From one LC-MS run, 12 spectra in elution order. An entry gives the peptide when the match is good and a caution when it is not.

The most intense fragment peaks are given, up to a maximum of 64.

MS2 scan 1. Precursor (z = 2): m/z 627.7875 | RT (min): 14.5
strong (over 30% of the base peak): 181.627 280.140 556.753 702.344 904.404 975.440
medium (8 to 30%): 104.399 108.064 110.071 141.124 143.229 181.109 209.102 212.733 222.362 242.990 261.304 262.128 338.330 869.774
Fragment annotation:
imm(H)	110.071
int AH-CO	181.109
int AH	209.102
b3-H2O	262.128
b3	280.140
y10^2	556.753
y6	702.344
y8	904.404
y9	975.440
Top hit: AAHASDPTEAER (prob. 90%)

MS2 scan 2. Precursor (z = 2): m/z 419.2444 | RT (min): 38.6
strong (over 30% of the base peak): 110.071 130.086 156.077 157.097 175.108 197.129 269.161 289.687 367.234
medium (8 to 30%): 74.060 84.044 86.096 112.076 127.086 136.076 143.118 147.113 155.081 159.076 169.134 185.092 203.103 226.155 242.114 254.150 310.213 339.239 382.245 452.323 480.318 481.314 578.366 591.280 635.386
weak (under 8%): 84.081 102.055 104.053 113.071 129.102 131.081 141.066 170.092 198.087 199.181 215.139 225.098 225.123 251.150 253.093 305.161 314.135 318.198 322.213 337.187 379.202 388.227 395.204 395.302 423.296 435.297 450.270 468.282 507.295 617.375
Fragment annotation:
a1	74.060
imm(L/I)	86.096
imm(H)	110.071
int GP-CO	127.086
int TG-CO	131.081
int TG-H2O	141.066
int GP	155.081
y1	156.077
int TG	159.076
int PV-CO	169.134
a2	175.108
b2-H2O	185.092
int PV	197.129
b2	203.103
b3-H2O	242.114
y2-H2O	251.150
int GPV	254.150
y2	269.161
y5^2	289.687
int PVL	310.213
y6^2	318.198
int GPVL	367.234
y3	382.245
int PVLI	423.296
y4	481.314
y5	578.366
y6	635.386
Top hit: TTGPVLIH (prob. 99%)

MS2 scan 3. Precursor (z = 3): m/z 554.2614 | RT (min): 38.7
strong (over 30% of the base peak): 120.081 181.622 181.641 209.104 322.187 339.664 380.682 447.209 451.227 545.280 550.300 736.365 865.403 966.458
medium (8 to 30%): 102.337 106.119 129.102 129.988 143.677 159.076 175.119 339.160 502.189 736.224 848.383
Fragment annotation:
imm(F)	120.081
y1	175.119
b2	209.104
y2	322.187
b6-H2O^2	339.160
b4	447.209
y3	451.227
y4	550.300
y6	736.365
y7-NH3	848.383
y7	865.403
y8	966.458
Top hit: AHTHFTTEGEVEFR (prob. 99%)

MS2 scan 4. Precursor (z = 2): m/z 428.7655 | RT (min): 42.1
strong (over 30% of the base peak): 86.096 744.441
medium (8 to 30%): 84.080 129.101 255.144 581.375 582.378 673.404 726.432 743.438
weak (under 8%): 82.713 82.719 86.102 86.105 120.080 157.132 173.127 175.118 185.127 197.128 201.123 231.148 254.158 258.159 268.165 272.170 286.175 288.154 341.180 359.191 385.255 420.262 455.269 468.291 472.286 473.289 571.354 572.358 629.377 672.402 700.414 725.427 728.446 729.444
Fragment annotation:
imm(L/I)	86.096
a2	157.132
b2	185.127
b3-H2O	268.165
b3	286.175
int TVS	288.154
y3	385.255
y5	571.354
y6	672.402
b7	725.427
Top hit: ALTVSRPI (prob. 50%)

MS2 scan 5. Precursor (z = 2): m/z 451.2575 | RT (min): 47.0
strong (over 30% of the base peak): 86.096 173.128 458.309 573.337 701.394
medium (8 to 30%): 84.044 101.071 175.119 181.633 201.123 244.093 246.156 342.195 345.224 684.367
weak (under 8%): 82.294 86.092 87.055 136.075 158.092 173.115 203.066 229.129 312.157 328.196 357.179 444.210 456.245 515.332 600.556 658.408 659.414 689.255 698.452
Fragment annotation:
imm(Q-NH3)	84.044
imm(L/I)	86.096
imm(Q)	101.071
y1-NH3	158.092
a2	173.128
y1	175.119
b2	201.123
y2-NH3	229.129
int QD	244.093
y2	246.156
b3-NH3	312.157
y3-NH3	328.196
y6-H2O^2	342.195
y3	345.224
int LQD	357.179
b4	444.210
int QDIV	456.245
y4	458.309
y5	573.337
y6-NH3	684.367
y6	701.394
Top hit: SLQDIVAR (prob. 99%)

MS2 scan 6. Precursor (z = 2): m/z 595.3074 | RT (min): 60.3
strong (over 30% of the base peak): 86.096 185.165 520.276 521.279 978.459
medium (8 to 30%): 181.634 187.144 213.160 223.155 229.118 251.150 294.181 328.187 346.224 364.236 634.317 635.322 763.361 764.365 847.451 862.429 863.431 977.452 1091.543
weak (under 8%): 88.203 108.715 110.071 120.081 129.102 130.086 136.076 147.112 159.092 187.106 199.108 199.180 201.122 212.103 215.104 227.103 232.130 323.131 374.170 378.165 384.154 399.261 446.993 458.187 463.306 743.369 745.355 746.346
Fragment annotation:
imm(L/I)	86.096
imm(F)	120.081
y1-H2O	129.102
y1-NH3	130.086
y1	147.112
a2	185.165
int DV-CO	187.106
int PE-CO	199.108
int LD-CO	201.122
int NP	212.103
b2	213.160
int DV	215.104
int PE	227.103
int LD	229.118
y2	294.181
b3	328.187
int PEF	374.170
int DVEN	458.187
y4	520.276
y5	634.317
y6-H2O	745.355
y6	763.361
y7	862.429
y8	977.452
Top hit: VLDVENPEFK (prob. 99%)

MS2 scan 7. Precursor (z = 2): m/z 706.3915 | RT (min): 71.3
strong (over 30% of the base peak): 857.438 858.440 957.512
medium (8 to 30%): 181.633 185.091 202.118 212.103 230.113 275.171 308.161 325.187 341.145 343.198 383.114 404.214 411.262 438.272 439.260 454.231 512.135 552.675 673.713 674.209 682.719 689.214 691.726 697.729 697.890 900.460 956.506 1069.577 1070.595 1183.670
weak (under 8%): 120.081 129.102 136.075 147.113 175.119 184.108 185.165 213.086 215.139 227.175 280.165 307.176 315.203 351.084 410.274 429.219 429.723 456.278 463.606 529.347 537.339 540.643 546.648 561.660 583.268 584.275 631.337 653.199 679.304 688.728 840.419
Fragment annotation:
y1-H2O	129.102
y1	147.113
a2	202.118
b2-H2O	212.103
b2-NH3	213.086
b2	230.113
y3	275.171
a3	315.203
b3-H2O	325.187
int PEN	341.145
b3	343.198
y4	404.214
y8^2	429.219
y8^2 iso1	429.723
b4-H2O	438.272
b4-NH3	439.260
int PENL	454.231
b4	456.278
b5-H2O	537.339
int PENLE	583.268
y6	631.337
parent-NH3^2	697.890
y8-NH3	840.419
y8	857.438
y9	956.506
y10	1069.577
Top hit: QTLIVPENLEGAK (prob. 99%)

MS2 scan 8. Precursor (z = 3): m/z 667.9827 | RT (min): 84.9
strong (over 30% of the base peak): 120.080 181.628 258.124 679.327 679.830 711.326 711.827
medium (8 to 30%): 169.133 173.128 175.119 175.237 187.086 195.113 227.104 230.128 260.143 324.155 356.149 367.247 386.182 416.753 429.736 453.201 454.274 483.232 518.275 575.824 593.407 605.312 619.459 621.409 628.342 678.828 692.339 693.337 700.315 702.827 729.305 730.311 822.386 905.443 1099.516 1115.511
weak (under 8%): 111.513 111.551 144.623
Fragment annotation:
imm(F)	120.080
y1	175.119
a2	230.128
b2	258.124
int PPE	324.155
b3	386.182
int PPEE	453.201
y4-CH4SO	454.274
b4	483.232
y4	518.275
y5	605.312
y6-CH4SO	628.342
y6	692.339
int PPEEFE	729.305
b8	905.443
Top hit: AWQPVPPEEFESSPVM[Oxidation]R (prob. 99%)

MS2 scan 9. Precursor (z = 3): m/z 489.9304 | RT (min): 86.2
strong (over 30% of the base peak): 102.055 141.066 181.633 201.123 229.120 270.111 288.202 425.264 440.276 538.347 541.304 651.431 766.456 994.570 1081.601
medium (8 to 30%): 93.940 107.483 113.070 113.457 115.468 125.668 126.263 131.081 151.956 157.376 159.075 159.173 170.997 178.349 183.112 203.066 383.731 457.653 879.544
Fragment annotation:
imm(E)	102.055
a2	131.081
b2-H2O	141.066
b2	159.075
int EV-CO	201.123
int SD	203.066
int EV	229.120
b3-H2O	270.111
y2	288.202
y6^2	383.731
y3	425.264
y7^2	440.276
y4	538.347
y9^2	541.304
y5	651.431
y6	766.456
y7	879.544
y8	994.570
y9	1081.601
Top hit: GTEVSDLDLLHIR (prob. 99%)

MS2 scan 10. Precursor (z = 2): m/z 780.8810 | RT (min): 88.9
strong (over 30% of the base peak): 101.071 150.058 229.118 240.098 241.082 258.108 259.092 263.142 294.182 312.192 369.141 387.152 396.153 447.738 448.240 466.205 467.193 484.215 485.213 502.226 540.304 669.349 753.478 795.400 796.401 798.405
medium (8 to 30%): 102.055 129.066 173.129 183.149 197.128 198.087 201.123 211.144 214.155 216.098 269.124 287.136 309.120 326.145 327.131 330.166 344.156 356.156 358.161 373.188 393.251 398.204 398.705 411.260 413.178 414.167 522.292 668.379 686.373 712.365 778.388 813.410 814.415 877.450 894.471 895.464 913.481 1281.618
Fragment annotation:
a1	101.071
imm(E)	102.055
y1	150.058
b2-H2O	198.087
b2	216.098
y2	263.142
int QSA-H2O	269.124
int QSA	287.136
int PLT-H2O	294.182
int PLT	312.192
b3-H2O	326.145
b3-NH3	327.131
int TVE	330.166
b3	344.156
int VEE	358.161
int EEQ-H2O	369.141
y3-H2O	373.188
int EEQ	387.152
int PLTV	411.260
b4-H2O	413.178
b4-NH3	414.167
b5-H2O	484.215
b5	502.226
int PLTVE	540.304
int PLTVEE	669.349
b7	712.365
b8-H2O	795.400
b8	813.410
b8 iso1	814.415
b9-H2O	894.471
Top hit: QSQSAPLTVEEQIM (prob. 99%)

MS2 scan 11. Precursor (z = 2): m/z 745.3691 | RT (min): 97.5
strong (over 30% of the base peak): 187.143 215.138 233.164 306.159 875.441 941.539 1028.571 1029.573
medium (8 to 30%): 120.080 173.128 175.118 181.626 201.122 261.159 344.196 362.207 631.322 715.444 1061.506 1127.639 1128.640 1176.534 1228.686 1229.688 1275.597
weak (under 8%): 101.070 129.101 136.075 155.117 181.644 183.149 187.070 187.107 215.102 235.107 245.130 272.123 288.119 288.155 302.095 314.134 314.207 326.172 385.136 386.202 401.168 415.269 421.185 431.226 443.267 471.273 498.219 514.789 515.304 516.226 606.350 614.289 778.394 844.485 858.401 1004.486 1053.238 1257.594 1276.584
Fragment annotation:
imm(F)	120.080
y1	175.118
int GE	187.070
int VD-CO	187.107
a2	187.143
int VD	215.102
b2	215.138
int VDG	272.123
int DGE	302.095
y2	306.159
b3	314.207
int PLD	326.172
int VDGE	401.168
y3	421.185
y5-NH3	614.289
y5	631.322
y6	778.394
y7	875.441
y8	1004.486
y9	1061.506
y10	1176.534
y11-H2O	1257.594
y11	1275.597
Top hit: TLVDGEPFPLDMR (prob. 99%)

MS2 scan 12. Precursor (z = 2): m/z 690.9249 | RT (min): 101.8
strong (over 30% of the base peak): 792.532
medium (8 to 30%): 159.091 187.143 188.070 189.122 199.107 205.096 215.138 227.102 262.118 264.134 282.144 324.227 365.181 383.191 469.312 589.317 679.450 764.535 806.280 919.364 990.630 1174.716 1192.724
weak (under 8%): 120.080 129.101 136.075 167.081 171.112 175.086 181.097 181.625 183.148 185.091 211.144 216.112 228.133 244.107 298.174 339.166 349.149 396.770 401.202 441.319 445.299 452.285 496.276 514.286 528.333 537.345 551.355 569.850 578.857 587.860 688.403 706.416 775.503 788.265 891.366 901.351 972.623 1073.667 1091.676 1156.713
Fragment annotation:
y2-H2O	171.112
int PT-H2O	181.097
int LP-CO	183.148
int TI-CO	187.143
y2	189.122
int PT	199.107
int LP	211.144
int TI	215.138
int LN	228.133
int LPI	324.227
b7^2	396.770
int PTTT	401.202
a4	441.319
b8^2	445.299
b4-NH3	452.285
b4	469.312
int PTTTI	514.286
b10-H2O^2	537.345
b11-H2O^2	587.860
y6	589.317
b6	679.450
a7	764.535
b7-NH3	775.503
b7	792.532
b9-H2O	972.623
b9	990.630
b10-H2O	1073.667
b10	1091.676
b11-H2O	1174.716
b11	1192.724
Top hit: KLNLPILPTTTIG (prob. 99%)

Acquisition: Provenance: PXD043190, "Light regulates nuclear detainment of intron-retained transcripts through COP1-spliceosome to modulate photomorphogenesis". Species sampled: Arabidopsis thaliana. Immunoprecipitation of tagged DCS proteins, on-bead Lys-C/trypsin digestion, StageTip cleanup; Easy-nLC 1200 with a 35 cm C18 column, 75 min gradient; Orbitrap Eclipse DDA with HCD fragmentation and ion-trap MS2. The sample: genotype: DCS2 overexpression (YFP tag); treatment: immunoprecipitation bait DCS2 (YFP tag). Peptides were generated by digestion with trypsin. MS2 fragmentation method: HCD.